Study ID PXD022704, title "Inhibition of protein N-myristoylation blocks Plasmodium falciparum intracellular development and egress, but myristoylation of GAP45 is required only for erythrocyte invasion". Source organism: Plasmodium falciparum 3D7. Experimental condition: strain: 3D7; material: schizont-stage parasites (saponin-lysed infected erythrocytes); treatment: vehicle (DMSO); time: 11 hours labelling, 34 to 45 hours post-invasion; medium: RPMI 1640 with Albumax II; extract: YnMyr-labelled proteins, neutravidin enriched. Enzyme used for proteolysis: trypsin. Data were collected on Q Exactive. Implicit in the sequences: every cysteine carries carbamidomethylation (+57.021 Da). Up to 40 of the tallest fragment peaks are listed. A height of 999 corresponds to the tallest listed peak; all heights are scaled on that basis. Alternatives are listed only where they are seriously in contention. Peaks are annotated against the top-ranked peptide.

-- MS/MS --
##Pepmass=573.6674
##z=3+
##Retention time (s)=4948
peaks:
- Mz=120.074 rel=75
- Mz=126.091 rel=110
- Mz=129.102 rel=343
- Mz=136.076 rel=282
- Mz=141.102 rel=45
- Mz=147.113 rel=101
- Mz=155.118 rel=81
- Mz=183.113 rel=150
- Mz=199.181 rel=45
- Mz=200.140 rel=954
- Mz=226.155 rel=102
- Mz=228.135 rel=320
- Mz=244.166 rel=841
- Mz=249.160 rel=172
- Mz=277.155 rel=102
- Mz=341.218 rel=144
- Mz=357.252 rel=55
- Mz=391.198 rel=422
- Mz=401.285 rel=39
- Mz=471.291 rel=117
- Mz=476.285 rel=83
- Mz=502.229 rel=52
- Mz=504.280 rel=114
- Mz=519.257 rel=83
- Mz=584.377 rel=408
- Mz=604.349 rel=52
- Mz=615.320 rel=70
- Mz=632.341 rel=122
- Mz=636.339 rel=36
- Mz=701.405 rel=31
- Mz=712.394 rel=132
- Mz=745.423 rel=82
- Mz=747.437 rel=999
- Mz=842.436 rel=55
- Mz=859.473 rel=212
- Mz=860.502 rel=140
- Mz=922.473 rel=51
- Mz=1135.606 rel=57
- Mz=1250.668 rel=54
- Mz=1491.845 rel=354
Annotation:
y1-H2O: 129.10
Y immonium: 136.08
y1: 147.11
a2: 200.14
b4-H2O^2: 226.16
b2: 228.14
y2: 244.17
LY-CO internal: 249.16
LY internal: 277.16
b3: 341.22
y3: 357.25
YLN internal: 391.20
y4: 471.29
LYLN internal: 504.28
KENF internal: 519.26
y5: 584.38
b6: 712.39
y6: 747.44
b7-NH3: 842.44
b7: 859.47
b9: 1135.61
y10: 1250.67
y12: 1491.85
Possible peptides: {"NILKENFLYLNIPK": "firm"}
Mods: none | Elemental formula: C82H131N19O21 | Calculated mass: 1717.9767 Da | Error: +2.1 ppm | Share of listed intensity explained: 84% | Species: Plasmodium falciparum